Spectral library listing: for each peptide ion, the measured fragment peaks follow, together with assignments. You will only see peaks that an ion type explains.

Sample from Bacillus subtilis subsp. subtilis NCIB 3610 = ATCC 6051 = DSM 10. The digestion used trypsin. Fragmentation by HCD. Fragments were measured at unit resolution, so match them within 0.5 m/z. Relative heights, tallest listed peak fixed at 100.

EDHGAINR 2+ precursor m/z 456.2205
227.08	2	b(2)-H2O
272.21	5	y(2)-NH3
289.16	7	y(2)
334.33	82	y(6)^2
364.11	16	b(3)-H2O
365.25	3	b(3)-H2O isotope
382.16	11	b(3)
391.86	16	y(7)^2
402.22	10	y(3)
403.21	3	y(3) isotope
421.18	8	b(4)-H2O
422.23	1	b(4)-H2O isotope
447.40	100	prec-H2O^2
473.20	16	y(4)
474.14	4	y(4) isotope
492.13	7	b(5)-H2O
493.14	2	b(5)-H2O isotope
510.17	3	b(5)
513.25	4	y(5)-NH3
530.21	80	y(5)
531.21	16	y(5) isotope
667.29	8	y(6)
668.37	1	y(6) isotope
Estimated probability: 0.99

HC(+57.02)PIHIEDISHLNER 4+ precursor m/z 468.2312
270.06	10	a(2)
298.18	70	b(2)
304.18	11	y(2)
323.34	77	b(5)^2
334.90	52	b(8)^3 or y(5)^2
378.35	32	y(6)^2
379.82	19	b(6)^2
401.12	11	y(3)-NH3
418.21	72	y(3)
419.21	14	y(3) isotope
434.86	30	y(7)^2
444.32	19	b(7)^2
455.10	35	y(11)^3
480.16	17	a(4)
501.93	82	b(8)^2
508.17	64	b(4)
509.24	18	b(4) isotope
531.25	100	y(4)
532.22	25	y(4) isotope
556.95	44	y(9)^2
578.65	31	y(14)^3
592.71	19	b(10)-H2O^2
601.87	29	b(10)^2
613.14	20	y(10)^2
645.17	21	b(5)
646.27	9	b(5) isotope
668.29	32	y(5)
682.06	25	y(11)^2
755.31	38	y(6)
756.32	12	y(6) isotope
983.40	11	y(8)
1112.49	10	y(9)
Estimated probability: 0.99

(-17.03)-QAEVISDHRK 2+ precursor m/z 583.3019
284.12	9	a(3)
286.14	3	y(2)-NH3
294.16	8	b(3)-H2O
303.31	12	y(2)
312.14	81	b(3)
321.88	9	y(5)^2
378.37	27	y(6)^2
383.15	48	a(4)
393.12	3	b(4)-H2O
411.09	56	b(4)
412.15	13	b(4) isotope
427.71	14	y(7)^2
440.20	93	y(3)
441.14	17	y(3) isotope
492.32	6	y(8)^2
496.21	10	a(5)
524.22	8	b(5)
555.24	16	y(4)
556.35	3	y(4) isotope
574.48	55	prec-H2O^2
624.24	14	y(5)-H2O
642.23	100	y(5)
643.28	18	y(5) isotope
726.38	4	b(7)
737.37	9	y(6)-H2O
755.28	61	y(6)
756.37	19	y(6) isotope
854.33	12	y(7)
855.45	3	y(7) isotope
1037.48	5	y(9)-NH3
Estimated probability: 0.99

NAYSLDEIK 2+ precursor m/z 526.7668
260.19	52	y(2)
332.14	12	b(3)-NH3
349.11	23	b(3)
371.15	18	y(3)-H2O
389.23	17	y(3)
504.13	29	y(4)
517.87	18	prec-H2O^2
617.29	24	y(5)
704.20	83	y(6)
705.32	24	y(6) isotope
867.36	100	y(7)
868.38	30	y(7) isotope
938.42	12	y(8)
Estimated probability: 0.99

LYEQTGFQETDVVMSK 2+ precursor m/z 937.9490
234.08	27	y(2)
249.10	72	a(2)
277.23	45	b(2)
365.15	51	y(3)
406.11	21	b(3)
464.14	35	y(4)
563.09	20	y(5)
674.36	15	b(6)-H2O
779.19	19	y(7)
890.46	21	y(8)-H2O
908.19	25	y(8)
929.19	100	prec-H2O^2
1019.40	14	y(9)-NH3
1036.43	14	y(9)
1183.63	13	y(10)
Estimated probability: 0.99

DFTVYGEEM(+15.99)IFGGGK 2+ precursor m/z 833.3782
235.19	98	a(2)
261.14	29	y(3)
263.03	62	b(2)
318.10	74	y(4)
346.11	100	b(3)-H2O
364.12	78	b(3)
445.15	65	b(4)-H2O
447.21	36	y(5)-H2O
465.29	38	y(5)
578.18	35	y(6)
854.31	28	y(8)
923.44	25	b(8)-H2O
1040.44	54	y(10)
Estimated probability: 0.99